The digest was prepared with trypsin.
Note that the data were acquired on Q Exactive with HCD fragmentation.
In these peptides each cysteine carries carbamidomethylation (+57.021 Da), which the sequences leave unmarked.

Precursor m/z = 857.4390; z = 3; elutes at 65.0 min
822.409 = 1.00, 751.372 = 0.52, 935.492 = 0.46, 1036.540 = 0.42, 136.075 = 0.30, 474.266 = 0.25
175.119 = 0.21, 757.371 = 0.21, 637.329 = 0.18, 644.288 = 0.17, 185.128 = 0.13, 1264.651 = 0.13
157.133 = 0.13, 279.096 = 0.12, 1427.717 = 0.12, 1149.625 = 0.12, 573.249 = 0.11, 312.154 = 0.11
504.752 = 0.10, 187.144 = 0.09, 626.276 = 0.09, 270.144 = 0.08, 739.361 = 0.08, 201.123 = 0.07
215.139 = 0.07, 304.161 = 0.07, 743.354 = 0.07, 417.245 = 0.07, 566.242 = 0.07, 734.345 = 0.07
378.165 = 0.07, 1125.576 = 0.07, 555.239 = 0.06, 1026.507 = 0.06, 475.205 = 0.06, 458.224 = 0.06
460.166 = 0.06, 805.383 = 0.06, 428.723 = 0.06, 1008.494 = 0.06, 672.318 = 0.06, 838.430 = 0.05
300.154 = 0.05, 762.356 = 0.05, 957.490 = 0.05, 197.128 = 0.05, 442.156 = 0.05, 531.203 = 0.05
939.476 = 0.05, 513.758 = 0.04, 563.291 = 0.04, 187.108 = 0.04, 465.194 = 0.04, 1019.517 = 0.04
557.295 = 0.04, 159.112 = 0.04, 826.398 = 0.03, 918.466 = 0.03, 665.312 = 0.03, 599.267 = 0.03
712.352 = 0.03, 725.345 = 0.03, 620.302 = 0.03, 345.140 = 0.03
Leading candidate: LADGSEALVTSVYDLTLANYGLER
Confidence: 0.99
Alternative assignments: none
Elemental formula: C113H180N28O40 | Monoisotopic mass: 2569.2912 Da | Matched intensity: 83% | Backbone bonds with an ion: 18 of 23 | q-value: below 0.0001 | Neutral mass: 2569.295 Da
Ions assigned: 136.075 [imm Y]; 157.133 [a2]; 159.112 [SV-CO internal]; 175.119 [y1]; 185.128 [b2]; 187.108 [SV internal]; 187.144 [LT-CO internal]; 197.128 [LT-H2O internal]; 201.123 [VT internal]; 215.139 [LT internal]; 279.096 [YD internal]; 300.154 [b3]; 304.161 [y2]; 345.140 [GSEA internal]; 378.165 [VYD internal]; 417.245 [y3]; 465.194 [SVYD internal]; 474.266 [y4]; 555.239 [b6-H2O]; 573.249 [b6]; 620.302 [y5-NH3]; 626.276 [b7-H2O]; 637.329 [y5]; 644.288 [b7]; 734.345 [y6-NH3]; 739.361 [b8-H2O]; 751.372 [y6]; 757.371 [b8]; 805.383 [y7-NH3]; 822.409 [y7]; 838.430 [b9-H2O]; 918.466 [y8-NH3]; 935.492 [y8]; 939.476 [b10-H2O]; 957.490 [b10]; 1019.517 [y9-NH3]; 1026.507 [b11-H2O]; 1036.540 [y9]; 1125.576 [b12-H2O]; 1149.625 [y10]; 1264.651 [y11]; 1427.717 [y12]